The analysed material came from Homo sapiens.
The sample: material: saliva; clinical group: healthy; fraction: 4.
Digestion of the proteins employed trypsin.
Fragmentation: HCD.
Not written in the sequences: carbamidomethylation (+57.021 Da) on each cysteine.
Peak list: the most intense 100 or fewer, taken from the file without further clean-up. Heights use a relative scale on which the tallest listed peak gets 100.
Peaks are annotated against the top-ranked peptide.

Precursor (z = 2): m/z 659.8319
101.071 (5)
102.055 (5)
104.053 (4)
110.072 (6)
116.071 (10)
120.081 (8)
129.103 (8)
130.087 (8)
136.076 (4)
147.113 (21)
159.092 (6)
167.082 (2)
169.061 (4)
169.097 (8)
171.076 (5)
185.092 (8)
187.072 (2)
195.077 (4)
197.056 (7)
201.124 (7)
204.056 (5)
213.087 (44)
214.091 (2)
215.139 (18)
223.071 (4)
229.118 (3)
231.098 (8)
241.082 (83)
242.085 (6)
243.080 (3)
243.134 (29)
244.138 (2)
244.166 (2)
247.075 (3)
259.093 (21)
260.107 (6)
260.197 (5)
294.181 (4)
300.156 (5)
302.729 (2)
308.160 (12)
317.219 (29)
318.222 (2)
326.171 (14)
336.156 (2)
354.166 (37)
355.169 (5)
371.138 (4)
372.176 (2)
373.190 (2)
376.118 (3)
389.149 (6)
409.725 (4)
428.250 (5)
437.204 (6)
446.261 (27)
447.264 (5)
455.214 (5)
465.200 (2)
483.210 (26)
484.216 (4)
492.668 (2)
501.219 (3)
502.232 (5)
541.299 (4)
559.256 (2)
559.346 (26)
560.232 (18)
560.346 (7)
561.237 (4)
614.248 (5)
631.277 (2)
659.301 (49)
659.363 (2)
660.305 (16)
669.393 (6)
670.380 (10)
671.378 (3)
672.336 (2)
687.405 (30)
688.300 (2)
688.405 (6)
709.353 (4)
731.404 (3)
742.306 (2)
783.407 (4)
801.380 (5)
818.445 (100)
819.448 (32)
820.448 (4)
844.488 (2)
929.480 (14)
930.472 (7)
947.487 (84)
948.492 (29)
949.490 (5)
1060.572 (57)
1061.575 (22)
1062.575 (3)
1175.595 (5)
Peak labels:
147.113,y1
260.197,y2
317.219,y3
446.261,y4
559.346,y5
687.405,y6
818.445,y7
409.725,y7 2+
947.487,y8
1060.572,y9
1175.595,y10
259.093,b2
372.176,b3
501.219,b4
129.103,y1-H2O
130.087,y1-NH3
428.250,y4-H2O
669.393,y6-H2O
670.380,y6-NH3
929.480,y8-H2O
241.082,b2-H2O
354.166,b3-H2O
483.210,b4-H2O
614.248,b5-H2O
742.306,b6-H2O
116.071,a1
231.098,a2
169.061,EG-H2O internal
187.072,EG internal
201.124,DL-CO internal
215.139,LE-CO internal
229.118,DL internal
243.134,LE internal
260.107,MQ internal
300.156,IEG internal
371.138,EMQ-H2O internal
373.190,MQI internal
389.149,EMQ internal
502.232,LEMQ internal
101.071,imm Q
102.055,imm E
104.053,imm M
242.085,b2-H2O isotope
244.138,LE internal isotope
318.222,y3 isotope
355.169,b3-H2O isotope
447.264,y4 isotope
484.216,b4-H2O isotope
560.346,y5 isotope
671.378,y6-NH3 isotope
688.405,y6 isotope
819.448,y7 isotope
820.448,y7 2nd isotope
948.492,y8 isotope
949.490,y8 2nd isotope
1061.575,y9 isotope
1062.575,y9 2nd isotope
Plausible peptides:
1. (+42.01)-TDLEMQIEGLK (confidence 0.99)
Mods: acetylation on the N-terminus
Molecular formula: C56H95N13O21S
Theoretical neutral mass: 1317.6486 Da
Intensity explained: 75%
Cleavages seen: 10 of 10
Precursor neutral mass: 1317.649 Da